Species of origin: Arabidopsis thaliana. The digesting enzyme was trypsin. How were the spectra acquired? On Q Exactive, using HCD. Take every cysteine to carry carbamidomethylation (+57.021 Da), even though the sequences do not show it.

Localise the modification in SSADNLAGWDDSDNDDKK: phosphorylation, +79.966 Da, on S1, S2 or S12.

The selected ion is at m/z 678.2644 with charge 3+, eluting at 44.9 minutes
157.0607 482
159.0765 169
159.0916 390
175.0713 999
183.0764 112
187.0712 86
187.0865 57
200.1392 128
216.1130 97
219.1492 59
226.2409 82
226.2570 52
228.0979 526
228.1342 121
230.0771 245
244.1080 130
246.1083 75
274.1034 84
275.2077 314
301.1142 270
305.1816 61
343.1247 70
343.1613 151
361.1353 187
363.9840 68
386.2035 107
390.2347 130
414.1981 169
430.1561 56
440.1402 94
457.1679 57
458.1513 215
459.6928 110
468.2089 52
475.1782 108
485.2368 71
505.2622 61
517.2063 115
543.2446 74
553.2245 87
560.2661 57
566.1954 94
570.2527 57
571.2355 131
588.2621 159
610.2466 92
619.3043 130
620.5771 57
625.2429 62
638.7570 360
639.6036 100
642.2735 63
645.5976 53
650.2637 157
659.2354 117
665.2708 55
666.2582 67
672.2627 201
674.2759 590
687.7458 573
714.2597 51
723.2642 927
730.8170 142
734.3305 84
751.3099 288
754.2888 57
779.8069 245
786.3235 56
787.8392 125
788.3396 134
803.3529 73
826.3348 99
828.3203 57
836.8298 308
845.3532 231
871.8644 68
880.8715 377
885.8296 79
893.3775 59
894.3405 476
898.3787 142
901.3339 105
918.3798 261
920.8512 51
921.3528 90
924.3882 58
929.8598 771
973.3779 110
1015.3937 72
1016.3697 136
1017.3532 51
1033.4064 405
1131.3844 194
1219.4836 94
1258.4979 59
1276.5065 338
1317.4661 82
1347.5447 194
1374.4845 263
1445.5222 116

S12 carries the modification: SSADNLAGWDDS[+79.9663]DNDDKK. The ions b2 at 175.0713, y12 2+ at 723.2642 and y16 2+ at 929.8598 fit S12 and not S2. Modification at S12 explains b2 at 175.0713, y12 2+ at 723.2642 and y16 2+ at 929.8598; modification at S1 does not.

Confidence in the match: 0.99
Peak annotations: 157.0607 -> b2-H2O, 159.0765 -> int(SA), 159.0916 -> W immonium, 175.0713 -> b2, 187.0712 -> int(AD), 200.1392 -> int(NL-CO), 216.1130 -> int(GW-CO), 228.0979 -> b3-H2O, 228.1342 -> int(NL), 230.0771 -> int(DN), 244.1080 -> int(GW), 246.1083 -> b3, 274.1034 -> int(SAD), 275.2077 -> y2, 301.1142 -> int(ADN), 343.1247 -> b4-H2O, 343.1613 -> int(DNL), 361.1353 -> b4, 390.2347 -> y3, 414.1981 -> int(ADNL), 457.1679 -> b5-H2O, 458.1513 -> b5-NH3, 459.6928 -> y8-H3PO4 2+, 475.1782 -> b5, 505.2622 -> y4, 517.2063 -> y9-H3PO4 2+, 560.2661 -> a6, 566.1954 -> y9 2+, 570.2527 -> b6-H2O, 571.2355 -> b6-NH3, 588.2621 -> b6, 610.2466 -> y10-H3PO4 2+, 619.3043 -> y5, 638.7570 -> y11-H3PO4 2+, 642.2735 -> b7-NH3, 659.2354 -> y10 2+, 672.2627 -> prec-H2O 3+, 674.2759 -> y12-H3PO4 2+, 687.7458 -> y11 2+, 714.2597 -> y12-H2O 2+, 723.2642 -> y12 2+, 730.8170 -> y13-H3PO4 2+, 734.3305 -> y6, 779.8069 -> y13 2+, 787.8392 -> y14-H3PO4 2+, 788.3396 -> y14-H3PO4 2+ iso1, 803.3529 -> y7-H3PO4, 828.3203 -> y14-NH3 2+, 836.8298 -> y14 2+, 845.3532 -> y15-H3PO4 2+, 880.8715 -> y16-H3PO4 2+, 885.8296 -> y15-NH3 2+, 894.3405 -> y15 2+, 901.3339 -> y7, 918.3798 -> y8-H3PO4, 920.8512 -> y16-H2O 2+, 921.3528 -> y16-NH3 2+, 924.3882 -> y17-H3PO4 2+, 929.8598 -> y16 2+, 973.3779 -> y17 2+, 1033.4064 -> y9-H3PO4, 1131.3844 -> y9, 1219.4836 -> y10-H3PO4, 1276.5065 -> y11-H3PO4, 1317.4661 -> y10, 1347.5447 -> y12-H3PO4, 1374.4845 -> y11, 1445.5222 -> y12